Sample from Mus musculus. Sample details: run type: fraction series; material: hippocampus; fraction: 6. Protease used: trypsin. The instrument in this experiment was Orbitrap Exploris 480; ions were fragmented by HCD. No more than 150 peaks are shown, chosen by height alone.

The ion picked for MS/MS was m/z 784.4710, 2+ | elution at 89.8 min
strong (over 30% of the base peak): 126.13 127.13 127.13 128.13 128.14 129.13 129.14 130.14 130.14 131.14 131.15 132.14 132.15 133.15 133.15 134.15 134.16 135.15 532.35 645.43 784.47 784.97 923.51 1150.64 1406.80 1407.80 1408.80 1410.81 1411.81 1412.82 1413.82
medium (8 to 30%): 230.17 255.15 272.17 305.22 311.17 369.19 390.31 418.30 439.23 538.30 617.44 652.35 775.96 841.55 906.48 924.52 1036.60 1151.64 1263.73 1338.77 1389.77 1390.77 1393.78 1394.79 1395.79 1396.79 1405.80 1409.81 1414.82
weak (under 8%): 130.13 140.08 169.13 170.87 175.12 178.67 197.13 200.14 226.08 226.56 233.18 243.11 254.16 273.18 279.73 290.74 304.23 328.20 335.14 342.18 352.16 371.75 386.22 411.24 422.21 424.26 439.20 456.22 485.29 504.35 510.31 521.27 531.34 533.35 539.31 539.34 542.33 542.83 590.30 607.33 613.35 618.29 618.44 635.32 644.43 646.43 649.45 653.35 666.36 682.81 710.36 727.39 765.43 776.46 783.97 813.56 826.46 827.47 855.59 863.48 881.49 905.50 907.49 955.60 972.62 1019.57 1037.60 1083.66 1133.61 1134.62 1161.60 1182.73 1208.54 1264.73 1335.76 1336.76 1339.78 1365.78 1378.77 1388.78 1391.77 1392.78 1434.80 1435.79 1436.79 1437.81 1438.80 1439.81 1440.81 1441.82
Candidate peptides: {"[TMTpro]-LNIPVNQVNPR": "99%"}
Chemical formula: C63[13C]7H119N19[15N]2O19
Mass error: +6.9 ppm
Share of listed intensity explained: 66%
Bond coverage: 10 of 10
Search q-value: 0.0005
Source protein: Sodium/potassium-transporting ATPase subunit alpha-1 (Atp1a1, Q8VDN2)
Residues: 648-658
Stretches of unproven order: none
Peak labels:
175.12 y1
272.17 y2
386.22 y3
485.29 y4
613.35 y5
727.39 y6
826.46 y7
923.51 y8
1036.60 y9
1150.64 y10
418.30 b1
532.35 b2
645.43 b3
841.55 b5
955.60 b6
1083.66 b7
1182.73 b8
254.16 y2-H2O
255.15 y2-NH3
369.19 y3-NH3
710.36 y6-NH3
906.48 y8-NH3
1019.57 y9-NH3
1133.61 y10-NH3
390.31 a1
504.35 a2
617.44 a3
813.56 a5
775.96 precursor-NH3(2+)
784.47 precursor(2+)
169.13 int PV-CO
197.13 int PV
243.11 int NQ
311.17 int PVN
342.18 int VNQ
424.26 int NIPV
439.23 int PVNQ
456.22 int NQVN
538.30 int PVNQV
652.35 int PVNQVN
305.22 tag ion
126.13 reporter
127.13 reporter
127.13 reporter
128.13 reporter
128.14 reporter
129.13 reporter
129.14 reporter
130.13 reporter
130.14 reporter
130.14 reporter
131.14 reporter
131.15 reporter
132.14 reporter
132.15 reporter
133.15 reporter
133.15 reporter
134.15 reporter
134.16 reporter
135.15 reporter
273.18 y2+i
533.35 b2+i
539.31 int PVNQV+i
618.44 a3+i
646.43 b3+i
653.35 int PVNQVN+i
776.46 precursor-NH3(2+)+i
784.97 precursor(2+)+i
827.47 y7+i
907.49 y8-NH3+i
924.52 y8+i
1037.60 y9+i
1134.62 y10-NH3+i
1151.64 y10+i